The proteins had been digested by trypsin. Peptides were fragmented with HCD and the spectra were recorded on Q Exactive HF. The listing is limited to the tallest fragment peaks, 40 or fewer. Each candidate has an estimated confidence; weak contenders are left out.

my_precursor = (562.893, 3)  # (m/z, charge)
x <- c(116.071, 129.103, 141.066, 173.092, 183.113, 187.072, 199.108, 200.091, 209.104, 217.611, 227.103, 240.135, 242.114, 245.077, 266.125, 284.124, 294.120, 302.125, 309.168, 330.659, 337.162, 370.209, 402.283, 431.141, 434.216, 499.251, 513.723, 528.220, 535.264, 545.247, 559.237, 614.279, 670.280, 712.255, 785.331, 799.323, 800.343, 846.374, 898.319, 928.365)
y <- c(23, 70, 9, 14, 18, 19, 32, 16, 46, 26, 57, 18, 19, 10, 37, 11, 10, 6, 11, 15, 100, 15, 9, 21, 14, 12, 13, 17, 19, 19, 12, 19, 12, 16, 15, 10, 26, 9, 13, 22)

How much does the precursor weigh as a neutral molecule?
1685.657 Da [(m/z − 1.00728) × 3].

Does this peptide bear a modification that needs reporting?
Yes, phosphorylation on S14.

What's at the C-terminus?
Proline, P.

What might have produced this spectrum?
AHGAPEPEGEDEKS[Phospho]GP (confident)

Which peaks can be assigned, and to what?
y1 = 116.071; y2 = 173.092; internal-EG = 187.072; internal-PE-CO = 199.108; b2 = 209.104; b5++ = 217.611; internal-PE = 227.103; y3-H3PO4 = 242.114; internal-ED = 245.077; b3 = 266.125; internal-PEG = 284.124; a4 = 309.168; b7++ = 330.659; b4 = 337.162; y4-H3PO4 = 370.209; internal-EGED = 431.141; b5 = 434.216; y5-H3PO4 = 499.251; y10-H3PO4++ = 513.723; b6-H2O = 545.247; y6-H3PO4 = 614.279; y6 = 712.255; y8-H3PO4 = 800.343; b9 = 846.374; y8 = 898.319

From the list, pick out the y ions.
y1, y2, y6 and y8.

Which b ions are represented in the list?
b2, b3, b4, b5, b7 and b9.

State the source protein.
NF-kappa-B inhibitor beta (NFKBIB, Q15653), residues 295 to 310.